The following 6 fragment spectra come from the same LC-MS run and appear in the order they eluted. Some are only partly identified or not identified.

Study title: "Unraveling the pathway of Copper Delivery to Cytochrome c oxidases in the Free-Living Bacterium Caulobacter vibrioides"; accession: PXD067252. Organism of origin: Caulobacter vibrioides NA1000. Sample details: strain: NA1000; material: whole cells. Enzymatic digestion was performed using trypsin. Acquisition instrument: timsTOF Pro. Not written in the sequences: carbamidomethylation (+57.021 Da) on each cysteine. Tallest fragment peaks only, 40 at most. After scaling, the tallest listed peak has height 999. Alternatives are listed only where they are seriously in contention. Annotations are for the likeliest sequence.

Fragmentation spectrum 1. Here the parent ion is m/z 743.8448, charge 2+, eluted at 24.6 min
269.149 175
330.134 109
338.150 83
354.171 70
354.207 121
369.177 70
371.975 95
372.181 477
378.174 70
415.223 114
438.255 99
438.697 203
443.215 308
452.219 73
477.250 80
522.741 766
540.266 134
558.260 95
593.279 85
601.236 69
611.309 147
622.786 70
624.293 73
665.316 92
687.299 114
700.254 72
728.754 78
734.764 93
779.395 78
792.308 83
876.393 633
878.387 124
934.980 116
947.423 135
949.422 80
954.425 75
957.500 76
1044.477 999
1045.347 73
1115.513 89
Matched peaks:
- 876.393: y8
- 438.697: y8²⁺
- 947.423: y9 +A
- 1044.477: y10 +P
- 522.741: y10²⁺
- 1115.513: y11 +A
- 558.260: y11²⁺
- 622.786: y12²⁺ +E
- 687.299: y13²⁺ +E
- 443.215: b4
- 540.266: b5 +P
- 369.177: int EAPA
Ranking:
- IEEAPAPGMDEATR | probable, 90%
Calculated monoisotopic mass: 1485.6770 Da; Precursor mass error: -1.3 ppm; Organism: Caulobacter vibrioides

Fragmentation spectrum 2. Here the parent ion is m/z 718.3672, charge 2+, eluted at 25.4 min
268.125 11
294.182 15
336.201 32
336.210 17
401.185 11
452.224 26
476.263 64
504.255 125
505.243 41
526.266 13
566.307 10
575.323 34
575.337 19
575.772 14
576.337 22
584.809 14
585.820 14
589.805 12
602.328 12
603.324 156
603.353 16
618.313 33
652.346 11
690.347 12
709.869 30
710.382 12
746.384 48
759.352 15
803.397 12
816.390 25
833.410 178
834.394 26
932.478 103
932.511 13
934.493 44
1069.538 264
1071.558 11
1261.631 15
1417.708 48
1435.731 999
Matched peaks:
- 505.243: y4
- 618.313: y5 +I
- 746.384: y6 +Q
- 833.410: y7 +S
- 932.478: y8 +V
- 1069.538: y9 +H
- 584.809: y10²⁺ +V
- 268.125: b3 +D[-18.0106]GL
- 504.255: b5 +VH
- 603.324: b6 +V
- 690.347: b7 +S
- 1261.631: b12
- 401.185: y3-NH3
- 816.390: y7-NH3
- 526.266: y9-H2O²⁺
- 476.263: a5
- 1435.731: precursor
- 336.201: int VHV
- 452.224: int HVSQ
Ranking:
- D[-18.0106]GLVHVSQISNER | probable, 85%
Calculated monoisotopic mass: 1434.7215 Da; Precursor mass error: -1.2 ppm; Organism: Caulobacter vibrioides

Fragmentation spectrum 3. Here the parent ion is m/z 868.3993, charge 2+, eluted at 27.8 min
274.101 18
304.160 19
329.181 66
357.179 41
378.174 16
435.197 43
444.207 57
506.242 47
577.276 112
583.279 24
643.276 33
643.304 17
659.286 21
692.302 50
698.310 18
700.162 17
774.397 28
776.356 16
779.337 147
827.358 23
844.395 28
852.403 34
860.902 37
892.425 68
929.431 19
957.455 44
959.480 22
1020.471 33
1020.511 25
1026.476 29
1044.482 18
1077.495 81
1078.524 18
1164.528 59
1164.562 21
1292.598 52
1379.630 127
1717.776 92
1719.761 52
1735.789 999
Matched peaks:
- 304.160: y2 +ER
- 435.197: y3 +M
- 506.242: y4 +A
- 577.276: y5 +A
- 692.302: y6 +D
- 779.337: y7 +S
- 892.425: y8 +L
- 1020.471: y9 +Q
- 1077.495: y10 +G
- 1164.528: y11 +S
- 1292.598: y12 +Q
- 1379.630: y13 +S
- 357.179: b4
- 444.207: b5 +S
- 844.395: b9
- 957.455: b10 +L
- 1044.482: b11 +S
- 698.310: b8-H2O
- 827.358: b9-NH3
- 1026.476: b11-H2O
- 329.181: a4
- 1735.789: precursor
- 274.101: int SDA
Ranking:
- GEGLSQSGQLSDAAMER | secure, 99%
Calculated monoisotopic mass: 1734.7843 Da; Precursor mass error: -0.1 ppm; Organism: Caulobacter vibrioides

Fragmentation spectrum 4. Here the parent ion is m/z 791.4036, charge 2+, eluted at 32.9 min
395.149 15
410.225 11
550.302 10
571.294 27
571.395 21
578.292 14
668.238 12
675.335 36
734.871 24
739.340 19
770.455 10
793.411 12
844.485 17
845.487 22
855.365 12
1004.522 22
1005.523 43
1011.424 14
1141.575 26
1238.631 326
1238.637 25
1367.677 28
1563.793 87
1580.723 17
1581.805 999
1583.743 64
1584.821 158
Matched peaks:
- 571.395: y5
- 844.485: y8 +GTD
- 1004.522: y9 +C
- 1141.575: y10 +H
- 571.294: y10²⁺
- 1238.631: y11 +P
- 1367.677: y12 +E
- 734.871: y13²⁺ +T
- 578.292: b5
- 1011.424: b9
- 675.335: y12-H2O²⁺
- 550.302: a5
- 1581.805: precursor
- 395.149: int PHC
Ranking:
- LTEPHCGTDLGLLR | secure, 99%
Calculated monoisotopic mass: 1580.7981 Da; Precursor mass error: -3.4 ppm; Organism: Caulobacter vibrioides

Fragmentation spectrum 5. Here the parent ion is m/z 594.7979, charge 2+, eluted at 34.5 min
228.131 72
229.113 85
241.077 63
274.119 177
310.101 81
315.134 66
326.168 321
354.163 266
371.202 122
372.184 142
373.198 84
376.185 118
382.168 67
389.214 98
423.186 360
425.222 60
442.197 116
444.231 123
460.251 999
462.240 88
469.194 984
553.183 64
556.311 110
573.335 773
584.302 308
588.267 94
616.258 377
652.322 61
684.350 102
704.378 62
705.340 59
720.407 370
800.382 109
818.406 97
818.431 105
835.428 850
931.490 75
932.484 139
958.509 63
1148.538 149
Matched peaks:
- 389.214: y3 +QNK
- 460.251: y4 +A
- 573.335: y5 +L
- 720.407: y6 +F
- 835.428: y7 +D
- 241.077: b2 +[-18.0106]-EE
- 354.163: b3 +I
- 469.194: b4 +D
- 616.258: b5 +F
- 800.382: b7 +LA
- 371.202: y3-H2O
- 372.184: y3-NH3
- 556.311: y5-NH3
- 818.406: y7-NH3
- 931.490: y8-NH3
- 326.168: a3
- 588.267: a5
- 376.185: int IDF
Ranking:
- [-18.0106]-EEIDFLAQNK | favoured, 75%

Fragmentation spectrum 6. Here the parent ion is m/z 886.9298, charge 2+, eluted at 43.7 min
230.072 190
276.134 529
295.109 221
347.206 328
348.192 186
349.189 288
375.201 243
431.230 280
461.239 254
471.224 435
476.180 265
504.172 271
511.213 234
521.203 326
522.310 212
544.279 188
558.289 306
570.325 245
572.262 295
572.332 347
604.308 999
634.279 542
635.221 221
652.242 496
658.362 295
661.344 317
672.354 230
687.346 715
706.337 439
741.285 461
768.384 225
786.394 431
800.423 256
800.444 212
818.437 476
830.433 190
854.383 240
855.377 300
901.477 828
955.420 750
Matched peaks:
- 741.285: y7
- 955.420: y9 +TL
- 276.134: b3 +AGF
- 375.201: b4 +V
- 604.308: b7 +TGA
- 818.437: b9 +TL
- 687.346: b8-H2O
- 800.423: b9-H2O
- 901.477: b10-H2O
- 347.206: a4
- 348.192: int FVT
Ranking:
- AGFVTGATLTLN[+0.9840]GGQYMA | favoured, 80%
- AGFVTGATLTLNGGQ[+0.9840]YMA | outside chance, 5%
These differ only in where the modification sits.
Organism: Caulobacter vibrioides